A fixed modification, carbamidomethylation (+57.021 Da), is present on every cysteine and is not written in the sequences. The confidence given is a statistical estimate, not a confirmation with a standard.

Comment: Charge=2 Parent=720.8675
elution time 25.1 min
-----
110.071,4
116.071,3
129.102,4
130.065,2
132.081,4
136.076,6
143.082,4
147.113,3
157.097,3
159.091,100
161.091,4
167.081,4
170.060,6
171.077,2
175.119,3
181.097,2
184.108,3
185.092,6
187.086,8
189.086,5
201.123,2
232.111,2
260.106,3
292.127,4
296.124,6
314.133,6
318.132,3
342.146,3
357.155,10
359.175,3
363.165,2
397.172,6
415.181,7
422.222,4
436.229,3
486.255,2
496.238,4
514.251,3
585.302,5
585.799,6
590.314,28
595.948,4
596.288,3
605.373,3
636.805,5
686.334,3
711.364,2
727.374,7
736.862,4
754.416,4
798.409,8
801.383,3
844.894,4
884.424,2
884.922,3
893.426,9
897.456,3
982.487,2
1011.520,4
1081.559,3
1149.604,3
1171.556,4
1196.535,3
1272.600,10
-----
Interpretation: YQAFAQTLQQSR
Confidence in the match: 45%
Measured neutral mass: 1439.720 Da
Peak identities:
136.076 imm(Y)
175.119 y1
292.127 b2
363.165 b3
422.222 y7-NH3++
1149.604 y10

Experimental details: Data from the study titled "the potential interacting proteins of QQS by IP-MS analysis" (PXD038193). Source species: Arabidopsis thaliana. The sample: material: anthers; time: flower stage 12-15; genotype: wild type; extract: anti-FLAG immunoprecipitation. enzyme=trypsin. Recorded with HCD fragmentation (instrument: LTQ).